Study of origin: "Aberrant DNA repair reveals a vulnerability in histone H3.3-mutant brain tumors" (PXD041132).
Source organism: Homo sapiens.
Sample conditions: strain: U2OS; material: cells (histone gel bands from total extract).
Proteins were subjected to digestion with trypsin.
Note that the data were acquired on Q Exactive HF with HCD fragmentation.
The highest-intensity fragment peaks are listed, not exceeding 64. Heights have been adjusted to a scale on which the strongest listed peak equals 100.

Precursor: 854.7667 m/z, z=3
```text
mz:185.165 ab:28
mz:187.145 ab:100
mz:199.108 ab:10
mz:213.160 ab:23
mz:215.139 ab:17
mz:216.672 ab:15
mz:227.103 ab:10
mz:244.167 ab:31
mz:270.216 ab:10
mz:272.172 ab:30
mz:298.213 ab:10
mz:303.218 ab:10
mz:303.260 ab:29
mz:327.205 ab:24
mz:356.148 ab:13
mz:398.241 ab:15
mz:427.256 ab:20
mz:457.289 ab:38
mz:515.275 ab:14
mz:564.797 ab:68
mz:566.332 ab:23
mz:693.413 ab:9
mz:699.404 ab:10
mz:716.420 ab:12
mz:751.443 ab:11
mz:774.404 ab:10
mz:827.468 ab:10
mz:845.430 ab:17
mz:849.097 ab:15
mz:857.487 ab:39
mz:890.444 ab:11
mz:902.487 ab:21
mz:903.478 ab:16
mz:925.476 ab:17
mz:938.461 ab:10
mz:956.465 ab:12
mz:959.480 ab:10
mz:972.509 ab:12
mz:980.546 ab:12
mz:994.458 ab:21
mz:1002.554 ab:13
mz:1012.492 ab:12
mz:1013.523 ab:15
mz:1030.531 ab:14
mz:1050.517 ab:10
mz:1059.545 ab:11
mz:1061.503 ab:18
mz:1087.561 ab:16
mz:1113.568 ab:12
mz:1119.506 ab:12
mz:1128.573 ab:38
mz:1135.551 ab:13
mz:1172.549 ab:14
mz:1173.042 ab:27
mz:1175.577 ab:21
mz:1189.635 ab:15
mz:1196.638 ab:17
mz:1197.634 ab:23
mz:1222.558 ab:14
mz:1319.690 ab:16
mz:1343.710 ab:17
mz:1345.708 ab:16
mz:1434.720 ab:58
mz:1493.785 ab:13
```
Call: VLIDIREYWMDPEGEMKPGRK
Posterior probability: 90%
Modified residues: none; Molecular formula: C114H180N30O33S2; Intensity explained: 33%; Bond coverage: 9 of 20; Protein's organism: Homo sapiens; Measured neutral mass: 2561.278 Da; Residues whose order the peaks leave open: V1-L2, I3-D4, I5-Y8, W9-M10, P12-E13, G14-E15, M16-K17, P18-G19, R20-K21
Marked peaks:
185.165 → a2
213.160 → b2
303.218 → y2
457.289 → y4
564.797 → y10++
699.404 → y6-NH3
716.420 → y6
827.468 → y7-H2O
849.097 → p-NH3+++
902.487 → y8
1002.554 → b8
1013.523 → y9-H2O
1061.503 → y17++
1128.573 → y10
1175.577 → y19++
1319.690 → b10
1434.720 → b11